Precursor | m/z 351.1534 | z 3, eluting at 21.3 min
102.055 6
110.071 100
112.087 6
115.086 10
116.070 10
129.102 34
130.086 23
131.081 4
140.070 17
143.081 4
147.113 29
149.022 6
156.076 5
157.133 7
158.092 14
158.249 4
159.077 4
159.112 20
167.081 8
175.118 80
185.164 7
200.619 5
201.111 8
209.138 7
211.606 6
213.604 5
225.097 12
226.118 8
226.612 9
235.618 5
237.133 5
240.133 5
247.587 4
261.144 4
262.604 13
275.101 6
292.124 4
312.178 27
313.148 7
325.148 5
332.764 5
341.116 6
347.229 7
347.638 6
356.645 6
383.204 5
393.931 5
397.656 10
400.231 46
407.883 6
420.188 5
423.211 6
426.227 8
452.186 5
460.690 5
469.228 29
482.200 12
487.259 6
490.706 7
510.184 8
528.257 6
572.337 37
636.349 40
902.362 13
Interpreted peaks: 175.118: y1, 312.178: y2, 528.257: y4, 341.116: y5++, 397.656: y6++, 490.706: y8++, 159.077: b2, 158.092: y1-NH3, 423.211: y3-H2O, 482.200: y8-NH3++, 240.133: b3-H2O, 131.081: a2, 102.055: imm E, 110.071: imm H, 112.087: imm R-NH3
Candidate: ASVIDSEHR with a calcium ion in place of two protons (+37.947 Da); the site is not settled
Confidence: very likely, 90%
Measured neutral mass: 1050.438 Da

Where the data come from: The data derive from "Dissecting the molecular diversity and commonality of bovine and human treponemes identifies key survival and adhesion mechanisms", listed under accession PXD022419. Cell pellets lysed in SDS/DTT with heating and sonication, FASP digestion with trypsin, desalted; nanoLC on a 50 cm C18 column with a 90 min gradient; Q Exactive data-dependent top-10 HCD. Conditions of this sample: material: cell pellet. The protease here was trypsin. The mass spectrometer used for acquisition was Q Exactive.